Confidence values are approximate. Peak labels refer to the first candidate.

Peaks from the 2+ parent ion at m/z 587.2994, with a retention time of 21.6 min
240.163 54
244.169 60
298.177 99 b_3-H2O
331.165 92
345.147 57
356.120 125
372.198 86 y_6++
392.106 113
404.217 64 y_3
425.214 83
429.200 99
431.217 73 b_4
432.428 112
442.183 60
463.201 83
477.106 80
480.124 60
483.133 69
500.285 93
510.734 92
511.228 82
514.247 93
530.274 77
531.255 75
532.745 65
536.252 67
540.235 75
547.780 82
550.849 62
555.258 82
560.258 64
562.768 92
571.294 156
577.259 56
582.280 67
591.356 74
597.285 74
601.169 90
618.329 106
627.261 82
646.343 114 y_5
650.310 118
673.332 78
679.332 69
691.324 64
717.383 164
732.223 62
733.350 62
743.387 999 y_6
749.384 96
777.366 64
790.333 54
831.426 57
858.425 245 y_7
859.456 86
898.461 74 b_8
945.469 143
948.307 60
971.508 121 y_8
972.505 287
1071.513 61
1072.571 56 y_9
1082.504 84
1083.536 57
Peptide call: TTLDPELQEK
ID confidence: very strong, 99%
Lower-ranked matches: none
Modifications: none; Calculated mass: 1172.5925 Da; Precursor mass error: -7.0 ppm; Matched intensity: 29%; Bond coverage: 7 of 9; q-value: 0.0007; Organism: Caulobacter vibrioides; Neutral mass: 1172.584 Da; Stretches of unproven order: E6-L7, E9-K10

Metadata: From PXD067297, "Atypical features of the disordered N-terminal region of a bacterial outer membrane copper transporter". The sample is from Caulobacter vibrioides NA1000. Experimental condition: strain: NA1000; medium: PYE. enzyme=trypsin. Spectrometer: timsTOF Pro.